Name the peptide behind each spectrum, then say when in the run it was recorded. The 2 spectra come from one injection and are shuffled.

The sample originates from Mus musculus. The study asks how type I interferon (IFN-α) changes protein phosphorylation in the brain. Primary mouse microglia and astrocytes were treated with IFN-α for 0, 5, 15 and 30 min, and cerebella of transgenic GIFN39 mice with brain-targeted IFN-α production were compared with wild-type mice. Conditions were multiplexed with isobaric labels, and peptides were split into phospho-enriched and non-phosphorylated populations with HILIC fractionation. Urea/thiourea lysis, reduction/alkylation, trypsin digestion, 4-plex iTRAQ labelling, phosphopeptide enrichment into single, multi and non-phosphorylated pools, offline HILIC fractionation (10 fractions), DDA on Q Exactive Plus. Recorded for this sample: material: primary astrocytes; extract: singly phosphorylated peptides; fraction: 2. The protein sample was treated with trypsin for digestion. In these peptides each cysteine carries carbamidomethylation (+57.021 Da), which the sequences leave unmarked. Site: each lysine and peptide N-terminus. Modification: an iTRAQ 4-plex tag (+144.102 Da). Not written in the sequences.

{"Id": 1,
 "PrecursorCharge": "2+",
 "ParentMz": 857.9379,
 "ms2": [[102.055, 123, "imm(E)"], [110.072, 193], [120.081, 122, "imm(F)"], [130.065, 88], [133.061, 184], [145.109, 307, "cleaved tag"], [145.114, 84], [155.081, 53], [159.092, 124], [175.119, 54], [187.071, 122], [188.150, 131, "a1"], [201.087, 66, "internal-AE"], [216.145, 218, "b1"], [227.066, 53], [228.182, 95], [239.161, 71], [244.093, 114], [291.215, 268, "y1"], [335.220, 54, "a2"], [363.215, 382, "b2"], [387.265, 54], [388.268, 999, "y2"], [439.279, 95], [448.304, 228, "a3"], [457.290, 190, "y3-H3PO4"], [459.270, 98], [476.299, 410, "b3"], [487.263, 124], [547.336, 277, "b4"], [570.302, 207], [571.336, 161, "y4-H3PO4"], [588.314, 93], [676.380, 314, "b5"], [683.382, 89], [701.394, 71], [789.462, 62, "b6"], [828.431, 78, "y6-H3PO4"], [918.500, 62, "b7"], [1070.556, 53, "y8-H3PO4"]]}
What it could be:
  AFLAELEQNS[Phospho]PK: 0.99
RT: 131.1 min

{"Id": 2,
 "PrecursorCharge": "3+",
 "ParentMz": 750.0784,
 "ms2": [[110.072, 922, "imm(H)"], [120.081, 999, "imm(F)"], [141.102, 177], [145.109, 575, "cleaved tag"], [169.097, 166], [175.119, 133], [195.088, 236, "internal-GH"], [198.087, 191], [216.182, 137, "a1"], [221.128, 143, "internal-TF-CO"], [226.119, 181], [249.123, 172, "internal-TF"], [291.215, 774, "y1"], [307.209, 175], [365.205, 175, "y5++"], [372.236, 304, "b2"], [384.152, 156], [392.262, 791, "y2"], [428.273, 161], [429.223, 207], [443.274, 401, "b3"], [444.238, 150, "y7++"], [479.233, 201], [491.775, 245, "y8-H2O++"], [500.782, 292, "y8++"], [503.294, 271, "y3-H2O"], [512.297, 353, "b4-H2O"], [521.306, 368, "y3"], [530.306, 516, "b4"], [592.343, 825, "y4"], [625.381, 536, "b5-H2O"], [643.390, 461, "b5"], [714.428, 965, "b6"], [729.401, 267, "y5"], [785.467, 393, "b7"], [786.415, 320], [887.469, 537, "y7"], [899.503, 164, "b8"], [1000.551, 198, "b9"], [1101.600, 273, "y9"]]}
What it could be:
  VQASLAANTFTITGHAETK: 0.99
RT: 107.5 min